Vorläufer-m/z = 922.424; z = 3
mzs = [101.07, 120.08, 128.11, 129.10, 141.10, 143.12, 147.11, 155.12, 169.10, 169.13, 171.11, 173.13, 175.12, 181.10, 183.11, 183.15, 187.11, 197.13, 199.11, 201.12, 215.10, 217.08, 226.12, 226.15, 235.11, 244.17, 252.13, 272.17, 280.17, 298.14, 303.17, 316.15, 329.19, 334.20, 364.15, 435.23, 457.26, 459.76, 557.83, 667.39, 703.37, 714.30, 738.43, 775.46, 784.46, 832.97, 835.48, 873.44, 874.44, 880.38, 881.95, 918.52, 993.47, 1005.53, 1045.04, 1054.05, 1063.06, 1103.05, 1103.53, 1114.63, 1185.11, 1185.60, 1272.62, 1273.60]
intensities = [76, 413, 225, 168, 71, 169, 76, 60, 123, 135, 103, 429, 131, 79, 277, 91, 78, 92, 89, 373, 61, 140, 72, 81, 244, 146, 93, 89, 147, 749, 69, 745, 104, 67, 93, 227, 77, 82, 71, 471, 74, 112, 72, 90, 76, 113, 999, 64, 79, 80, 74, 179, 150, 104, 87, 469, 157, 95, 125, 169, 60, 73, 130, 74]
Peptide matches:
- VTDFPTEDDRPS[+79.9663]LPVT[+79.9663]PAPIQGPR - probable, 85%
- VTDFPT[+79.9663]EDDRPSLPVT[+79.9663]PAPIQGPR - unlikely, 15%
The peaks do not settle the modification site.
Modifications: phosphorylation on S12 and phosphorylation on T16; Calculated monoisotopic mass: 2764.2510 Da; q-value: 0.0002; From protein: Glycogenin (gnn, V5ILS6); Position in protein: 492-515; Measured neutral mass: 2764.250 Da; Order not fixed by the main ion series: V1-T2, F4-D9, R10-T16, P19-I20
Ion assignments (top candidate): 835.48 y8, 298.14 b3-18, 316.15 b3, 667.39 y6, 173.13 a2, 120.08 immonium F, 201.12 b2, 183.11 b2-18, 918.52 y9-98, 1114.63 y11-98, 217.08 TD internal, 169.13 PV-28 internal, 175.12 y1, 169.10 PA internal, 714.30 PTEDDR internal, 329.19 y3, 171.11 PT-28 internal, 1103.05 y20-98^2, 364.15 TDF internal, 197.13 PV internal, 272.17 y2, 199.11 PT internal, 459.76 y9-98^2, 181.10 PT-18 internal, 457.26 y4, 101.07 immonium Q, 881.95 y16-98^2, 738.43 y7, 141.10 PA-28 internal, 557.83 y11-98^2, 334.20 y6^2, 873.44 y15^2

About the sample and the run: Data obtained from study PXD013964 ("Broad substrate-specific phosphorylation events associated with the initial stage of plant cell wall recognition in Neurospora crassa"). The biological source of the sample is Neurospora crassa. The digestion used trypsin. Data acquired on Q Exactive.